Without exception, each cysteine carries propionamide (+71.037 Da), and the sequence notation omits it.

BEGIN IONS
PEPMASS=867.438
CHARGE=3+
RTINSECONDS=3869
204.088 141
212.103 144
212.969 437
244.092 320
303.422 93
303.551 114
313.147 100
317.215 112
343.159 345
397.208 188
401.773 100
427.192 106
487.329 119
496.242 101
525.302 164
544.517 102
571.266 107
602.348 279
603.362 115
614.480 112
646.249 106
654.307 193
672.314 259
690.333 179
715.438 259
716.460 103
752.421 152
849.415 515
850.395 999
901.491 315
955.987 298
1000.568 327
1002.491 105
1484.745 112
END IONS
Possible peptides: {"GTSTETIPNTNPSGGSVVADLN(deam)GLAVK": "strong"}
Modifications: deamidation on N22
Calculated mass: 2599.2977 Da
Cleavages seen: 8 of 26
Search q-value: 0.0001
Observed mass: 2599.292 Da
Residues whose order the peaks leave open: G1-I7, P8-T10, N11-V17, A19-D20, G23-L24, A25-K27
Ion assignments:
m/z 317.215: y3
m/z 487.329: y5
m/z 602.348: y6
m/z 715.438: y7
m/z 901.491: y9
m/z 1000.568: y10
m/z 955.987: y20²⁺
m/z 690.333: b7
m/z 1002.491: b10
m/z 672.314: b7-H2O
m/z 427.192: int(PNTN)

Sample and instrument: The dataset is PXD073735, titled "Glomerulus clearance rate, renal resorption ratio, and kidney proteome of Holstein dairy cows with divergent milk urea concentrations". The sample originates from Bos taurus. Experimental condition: strain: German Holstein; material: kidney cortex and medulla; medium: total mixed ration, 15% crude protein. Proteins were digested with trypsin. Note that the instrument was Q Exactive HF.